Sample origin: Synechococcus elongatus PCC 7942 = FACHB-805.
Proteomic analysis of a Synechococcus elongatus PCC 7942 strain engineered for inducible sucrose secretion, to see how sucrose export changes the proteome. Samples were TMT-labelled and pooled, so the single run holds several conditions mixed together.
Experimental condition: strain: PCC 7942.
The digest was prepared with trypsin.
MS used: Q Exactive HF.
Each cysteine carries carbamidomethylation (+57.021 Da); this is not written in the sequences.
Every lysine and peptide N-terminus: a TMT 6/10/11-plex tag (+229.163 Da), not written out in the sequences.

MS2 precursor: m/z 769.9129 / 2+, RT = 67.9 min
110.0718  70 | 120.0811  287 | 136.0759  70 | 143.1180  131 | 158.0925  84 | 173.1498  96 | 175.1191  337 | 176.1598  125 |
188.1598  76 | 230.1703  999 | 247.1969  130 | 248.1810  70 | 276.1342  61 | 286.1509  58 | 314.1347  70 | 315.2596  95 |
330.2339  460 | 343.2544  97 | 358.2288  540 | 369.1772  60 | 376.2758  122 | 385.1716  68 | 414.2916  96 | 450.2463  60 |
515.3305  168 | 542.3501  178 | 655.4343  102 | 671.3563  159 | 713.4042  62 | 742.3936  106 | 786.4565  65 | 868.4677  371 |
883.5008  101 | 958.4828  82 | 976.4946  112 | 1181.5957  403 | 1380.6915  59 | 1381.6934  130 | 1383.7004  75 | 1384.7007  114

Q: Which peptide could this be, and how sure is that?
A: QPTDAFSIFQR (confident)

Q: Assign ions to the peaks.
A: F immonium 120.0811; y1-NH3 158.0925; y1 175.1191; whole tag 230.1703; internal-FQ 276.1342; y2-NH3 286.1509; internal-PTD 314.1347; a1 330.2339; b1 358.2288; internal-PTDA 385.1716; y3 450.2463; b4 671.3563; b5 742.3936; y7 868.4677; b7-H2O 958.4828; b7 976.4946; y10 1181.5957
Probably co-isolated: IAQIPVGDALVGR (2+), giving b2 414.2916; y5 515.3305; b3 542.3501; b4 655.4343; y9 883.5008